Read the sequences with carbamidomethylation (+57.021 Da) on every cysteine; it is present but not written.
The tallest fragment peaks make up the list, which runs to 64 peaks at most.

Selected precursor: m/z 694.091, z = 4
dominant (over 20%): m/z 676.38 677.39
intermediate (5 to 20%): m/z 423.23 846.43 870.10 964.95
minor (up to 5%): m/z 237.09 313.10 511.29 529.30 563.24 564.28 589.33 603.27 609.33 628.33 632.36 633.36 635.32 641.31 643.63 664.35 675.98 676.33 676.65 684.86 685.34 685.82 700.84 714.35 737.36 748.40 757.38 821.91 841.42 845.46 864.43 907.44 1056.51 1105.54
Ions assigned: y2 (237.09) | y8(2+) (423.23) | y5 (564.28) | y6 (635.32) | b18(3+) (643.63) | b19(3+) (675.98) | b13(2+) (700.84) | y14-NH3(2+) (714.35) | b21(3+) (737.36) | y7 (748.40) | b14(2+) (757.38) | b15(2+) (821.91) | y8 (845.46) | b24(3+) (846.43) | b25(3+) (870.10) | b17(2+) (907.44) | b18(2+) (964.95) | y10-H2O (1056.51) | b21(2+) (1105.54)
Ranked matches:
1) NDKQASASEIREALEGNDPLAKQAAM(ox) - strong, 90%
Modified residues: oxidation on M26 | Calculated mass: 2772.3348 Da | Backbone bonds with an ion: 10 of 25 | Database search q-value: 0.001 | From protein: Coatomer subunit beta (CHLRE_04g217921v5, A0A2K3DTG4) | Termini: one end was not made by the enzyme | Stretches of unproven order: N1-A13, G16-N17, K22-A24

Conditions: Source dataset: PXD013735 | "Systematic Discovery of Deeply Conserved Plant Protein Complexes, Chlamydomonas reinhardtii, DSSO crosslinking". The sample comes from Chlamydomonas reinhardtii. Recorded for this sample: run type: fraction series; strain: UTEX 90; material: whole-cell native extract; treatment: DSSO crosslinking (0.5 mM, 1 hour); extract: size exclusion chromatography fraction of native extract; fraction: SEC fraction 13. The sample was digested using chymotrypsin. Instrument: Orbitrap Fusion Lumos; fragmentation: CID.